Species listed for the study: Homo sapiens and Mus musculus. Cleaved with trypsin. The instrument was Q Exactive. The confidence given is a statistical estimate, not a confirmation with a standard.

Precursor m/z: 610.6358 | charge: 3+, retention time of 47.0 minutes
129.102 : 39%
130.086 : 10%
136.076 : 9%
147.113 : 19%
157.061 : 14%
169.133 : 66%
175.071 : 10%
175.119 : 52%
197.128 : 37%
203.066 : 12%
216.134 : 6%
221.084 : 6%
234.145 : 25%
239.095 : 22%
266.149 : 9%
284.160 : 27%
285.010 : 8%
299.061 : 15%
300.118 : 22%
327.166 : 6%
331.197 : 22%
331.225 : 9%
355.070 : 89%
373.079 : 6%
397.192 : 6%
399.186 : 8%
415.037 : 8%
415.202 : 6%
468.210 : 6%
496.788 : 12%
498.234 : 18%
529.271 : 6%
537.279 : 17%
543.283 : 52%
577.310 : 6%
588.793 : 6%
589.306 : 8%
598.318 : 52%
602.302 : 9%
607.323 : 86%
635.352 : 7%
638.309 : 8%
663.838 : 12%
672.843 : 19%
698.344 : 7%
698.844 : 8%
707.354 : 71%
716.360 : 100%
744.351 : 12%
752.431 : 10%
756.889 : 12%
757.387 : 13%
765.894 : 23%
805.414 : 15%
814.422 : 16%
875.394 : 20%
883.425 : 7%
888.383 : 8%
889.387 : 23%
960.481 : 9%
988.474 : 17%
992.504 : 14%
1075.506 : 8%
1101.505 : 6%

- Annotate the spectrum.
  175.119 (y1); 607.323 (y11++); 672.843 (y12++); 716.360 (y13++); 765.894 (y14++); 814.422 (y15++); 543.283 (y15+++); 203.066 (b2); 300.118 (b3); 399.186 (b4); 1101.505 (b11); 598.318 (y11-H2O++); 663.838 (y12-H2O++); 707.354 (y13-H2O++); 756.889 (y14-H2O++); 757.387 (y14-NH3++); 805.414 (y15-H2O++); 468.210 (b5-H2O); 175.071 (a2); 169.133 (internal PV-CO); 197.128 (internal PV); 266.149 (internal PVS-H2O); 284.160 (internal PVS); 415.202 (internal PVSM)

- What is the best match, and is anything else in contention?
  SDPVSMPGSSRPVSDRR (confident, 99%)
Probable second peptide in the scan: LRDTEEMLSK (2+), giving 147.113 (y1); 234.145 (y2); 744.351 (b6); 875.394 (b7); 988.474 (b8); 1075.506 (b9)